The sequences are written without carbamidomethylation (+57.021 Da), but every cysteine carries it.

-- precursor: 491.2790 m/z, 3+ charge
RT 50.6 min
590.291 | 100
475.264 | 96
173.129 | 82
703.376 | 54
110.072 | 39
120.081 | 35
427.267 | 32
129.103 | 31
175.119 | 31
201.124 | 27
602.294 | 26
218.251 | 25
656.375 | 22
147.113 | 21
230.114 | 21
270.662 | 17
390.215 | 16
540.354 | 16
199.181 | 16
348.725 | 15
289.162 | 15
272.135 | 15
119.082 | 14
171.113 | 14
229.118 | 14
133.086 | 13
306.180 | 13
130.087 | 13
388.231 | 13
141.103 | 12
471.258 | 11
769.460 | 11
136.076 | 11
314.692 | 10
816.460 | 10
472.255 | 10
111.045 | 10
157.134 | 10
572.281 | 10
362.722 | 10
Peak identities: 590.291 is y5, 475.264 is y4, 703.376 is y6, 427.267 is internal-K[+114.0429]AL, 175.119 is y1, 201.124 is internal-LD-28, 656.375 is b5, 230.114 is b2, 540.354 is internal-K[+114.0429]ALI, 289.162 is y2, 272.135 is y2-17, 229.118 is internal-LD, 388.231 is y3, 769.460 is b6, 816.460 is y7, 472.255 is b3, 572.281 is y5-18
Call: TQK[+114.0429]ALILDSVNR
Confidence: high
Also possible: none in contention
PTMs: a diglycine remnant of ubiquitin on K3; Elemental formula: C62H110N20O21; Theoretical neutral mass: 1470.8154 Da; Precursor error: -0.2 ppm; Matched intensity: 52%; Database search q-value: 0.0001; Residues whose order the peaks leave open: T1-Q2, A4-L5

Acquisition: Sample from Homo sapiens. Experimental condition: strain: U2OS; material: cells; treatment: MG132 (proteasome inhibitor); dose: 10 µM; time: 4 h; medium: DMEM with 10% fetal bovine serum; extract: diGly (K-ε-GG) antibody enrichment; fraction: pool P1. Peptides were produced with trypsin as the protease. Setup: Q Exactive, HCD.